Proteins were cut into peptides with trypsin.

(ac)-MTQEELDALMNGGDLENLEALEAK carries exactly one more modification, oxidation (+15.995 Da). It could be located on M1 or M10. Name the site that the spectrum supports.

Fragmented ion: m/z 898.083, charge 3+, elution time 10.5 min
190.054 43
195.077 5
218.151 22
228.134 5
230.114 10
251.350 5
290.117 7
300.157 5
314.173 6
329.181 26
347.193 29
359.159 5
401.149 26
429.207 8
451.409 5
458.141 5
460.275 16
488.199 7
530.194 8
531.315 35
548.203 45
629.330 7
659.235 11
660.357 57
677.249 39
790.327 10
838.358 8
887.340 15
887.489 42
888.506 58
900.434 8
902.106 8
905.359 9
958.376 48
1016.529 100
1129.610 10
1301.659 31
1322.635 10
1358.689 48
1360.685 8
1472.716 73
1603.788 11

b1 at 190.054, b4 at 548.203 and b5 at 677.249 can be explained by M1 but not by M10. The modified site is M1, giving (ac)-M(ox)TQEELDALMNGGDLENLEALEAK.

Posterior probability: 99%
What each peak is:
y2: 218.151
y3: 347.193
y4: 460.275
y5: 531.315
y6: 660.357
y8: 887.489
y9: 1016.529
y10: 1129.610
y12: 1301.659
y13: 1358.689
y14: 1472.716
b1: 190.054
b4: 548.203
b5: 677.249
b6: 790.327
b7: 905.359
y3-H2O: 329.181
b3-H2O: 401.149
b4-H2O: 530.194
b5-H2O: 659.235
b7-H2O: 887.340
b8-H2O: 958.376
int. NL: 228.134
int. TQ: 230.114
int. LDA: 300.157
int. LEA: 314.173
int. TQE: 359.159
int. TQEE: 488.199